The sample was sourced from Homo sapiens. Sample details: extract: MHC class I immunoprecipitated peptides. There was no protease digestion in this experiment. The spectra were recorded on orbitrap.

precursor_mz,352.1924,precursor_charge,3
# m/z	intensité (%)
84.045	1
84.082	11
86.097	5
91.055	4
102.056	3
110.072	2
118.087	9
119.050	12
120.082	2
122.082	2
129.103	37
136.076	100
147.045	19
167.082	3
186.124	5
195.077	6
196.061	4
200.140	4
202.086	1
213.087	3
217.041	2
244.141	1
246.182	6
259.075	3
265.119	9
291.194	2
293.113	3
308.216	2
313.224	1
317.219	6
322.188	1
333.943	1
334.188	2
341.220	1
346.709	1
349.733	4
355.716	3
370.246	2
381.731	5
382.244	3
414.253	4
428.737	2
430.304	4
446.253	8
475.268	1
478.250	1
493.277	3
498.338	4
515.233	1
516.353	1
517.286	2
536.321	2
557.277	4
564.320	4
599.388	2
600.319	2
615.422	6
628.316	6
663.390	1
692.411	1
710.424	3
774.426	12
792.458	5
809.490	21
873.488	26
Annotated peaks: immonium Y (136.076) | y8-H2O (873.488) | immonium K-NH3 (84.082) | y1 (118.087) | a2 (265.119) | y8²⁺ (446.253) | y6 (615.422) | y3 (317.219) | y2 (246.182) | internal GK (186.124) | immonium L/I (86.097) | y7²⁺ (381.731) | internal AK (200.140) | y7-CH4SO²⁺ (349.733) | y4 (430.304) | y8-CH4SO²⁺ (414.253) | immonium E (102.056) | b2 (293.113) | y6²⁺ (308.216) | internal GKIA (370.246) | immonium E-H2O (84.045) | internal KIA (313.224)
Shortlist:
#1 YEM[Oxidation]GKIAKV (near certain)
Modifications: oxidation on M3
Precursor mass error: +2.4 ppm
Intensity explained: 53%
From protein: Serine/threonine-protein phosphatase 2A regulatory subunit B'' subunit alpha (PPP2R3A, Q06190)
Protein's organism: Homo sapiens
Measured neutral mass: 1053.555 Da